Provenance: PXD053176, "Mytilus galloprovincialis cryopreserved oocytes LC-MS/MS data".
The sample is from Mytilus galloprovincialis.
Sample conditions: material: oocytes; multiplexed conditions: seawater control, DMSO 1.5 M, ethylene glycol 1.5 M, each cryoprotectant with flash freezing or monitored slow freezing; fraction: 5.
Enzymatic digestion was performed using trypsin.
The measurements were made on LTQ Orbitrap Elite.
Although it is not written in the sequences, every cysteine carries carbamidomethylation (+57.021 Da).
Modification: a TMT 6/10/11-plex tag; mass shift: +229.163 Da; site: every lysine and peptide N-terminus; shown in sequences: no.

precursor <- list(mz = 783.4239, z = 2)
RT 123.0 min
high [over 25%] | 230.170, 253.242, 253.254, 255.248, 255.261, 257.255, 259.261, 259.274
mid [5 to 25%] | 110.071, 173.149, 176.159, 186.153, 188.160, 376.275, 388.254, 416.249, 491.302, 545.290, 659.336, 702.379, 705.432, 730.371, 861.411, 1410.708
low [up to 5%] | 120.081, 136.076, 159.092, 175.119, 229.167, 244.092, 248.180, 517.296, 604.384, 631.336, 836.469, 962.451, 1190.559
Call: WENAMTIDK, confident
Modifications: only the fixed ones
Calculated mass: 1564.8325 Da
Precursor error: +0.5 ppm
Bonds covered: 8 of 8
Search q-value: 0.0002
Precursor neutral mass: 1564.833 Da
Order not fixed by the main ion series: none
Fragment assignments: imm. W = 159.092 | intact tag = 230.170 | y1 = 376.275 | a1 = 388.254 | b1 = 416.249 | y2 = 491.302 | a2 = 517.296 | b2 = 545.290 | y3 = 604.384 | a3 = 631.336 | b3 = 659.336 | a4 = 702.379 | y4 = 705.432 | b4 = 730.371 | y5 = 836.469 | b5 = 861.411 | b6 = 962.451 | b8 = 1190.559